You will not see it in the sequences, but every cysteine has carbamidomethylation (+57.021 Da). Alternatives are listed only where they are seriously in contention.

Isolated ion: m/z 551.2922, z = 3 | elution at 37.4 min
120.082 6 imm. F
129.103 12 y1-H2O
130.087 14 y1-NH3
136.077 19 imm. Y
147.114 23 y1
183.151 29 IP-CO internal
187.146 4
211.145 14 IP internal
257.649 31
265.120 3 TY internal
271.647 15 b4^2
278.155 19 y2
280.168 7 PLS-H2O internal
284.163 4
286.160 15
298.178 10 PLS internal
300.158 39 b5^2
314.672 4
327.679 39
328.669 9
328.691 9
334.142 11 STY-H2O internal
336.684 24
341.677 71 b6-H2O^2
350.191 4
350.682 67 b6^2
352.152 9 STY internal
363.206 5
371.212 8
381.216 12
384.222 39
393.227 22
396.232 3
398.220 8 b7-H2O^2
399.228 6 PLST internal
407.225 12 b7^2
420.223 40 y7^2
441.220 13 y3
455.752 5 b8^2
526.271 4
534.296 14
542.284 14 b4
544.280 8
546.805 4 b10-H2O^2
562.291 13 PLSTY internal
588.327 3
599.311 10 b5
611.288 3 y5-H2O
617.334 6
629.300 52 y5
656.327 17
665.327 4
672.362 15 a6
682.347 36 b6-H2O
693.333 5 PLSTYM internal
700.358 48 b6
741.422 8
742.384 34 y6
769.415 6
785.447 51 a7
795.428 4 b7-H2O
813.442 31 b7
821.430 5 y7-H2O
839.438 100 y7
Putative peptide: FRTHGTIPLSTYMK (prob. 0.99)
Chemical formula: C75H118N20O20S
Monoisotopic mass: 1650.8552 Da
Backbone bonds with an ion: 9 of 13
Protein match: Large ribosomal subunit protein eL21 (LOC113508567, A0A7E5X4C0)
Location: 19-32
Species: Trichoplusia ni
Measured neutral mass: 1650.855 Da
Order taken from the database: F1-H4, S10-T11

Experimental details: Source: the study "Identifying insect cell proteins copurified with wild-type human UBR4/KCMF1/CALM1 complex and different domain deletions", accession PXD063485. Sample from Trichoplusia ni. Sample details: strain: High Five cells; material: purified recombinant human UBR4/KCMF1/CALM1 complex with copurified insect proteins; extract: HisTrap affinity and size-exclusion purification. Proteolysis: trypsin. Tandem mass spectra were obtained on Orbitrap Exploris 480 by means of HCD fragmentation.